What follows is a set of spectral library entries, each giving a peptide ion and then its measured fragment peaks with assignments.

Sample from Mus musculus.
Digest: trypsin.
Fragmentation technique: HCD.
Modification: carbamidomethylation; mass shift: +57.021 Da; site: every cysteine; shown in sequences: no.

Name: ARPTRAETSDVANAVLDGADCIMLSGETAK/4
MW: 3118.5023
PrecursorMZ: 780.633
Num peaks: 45
120.081 8
129.102 24 y1-H2O
130.086 5 y1-NH3
134.896 6
134.908 7
134.912 6
147.113 23 y1
167.597 5
204.135 6
218.150 7 y2
240.026 5
244.093 8 internal DGA
389.563 6
412.186 5
505.261 24 y5
543.270 12 b10++
561.472 6
592.292 23 y6
592.806 7 b11++
623.378 7
628.324 23 b12++
685.344 49 b13++
698.414 6
705.376 22 y7
706.863 35
720.864 100 b14++
737.910 6
770.397 54 b15++
778.148 5
836.416 31 y8
875.937 8
884.447 22 b17++
892.630 7
913.453 9
949.498 8 y9
1005.992 9 b20++
1040.994 8
1086.518 6
1109.535 10 y10
1133.603 7
1487.632 7
2222.615 7
2892.919 11
2969.469 8
3149.263 9
Confidence in the match: confident, 99%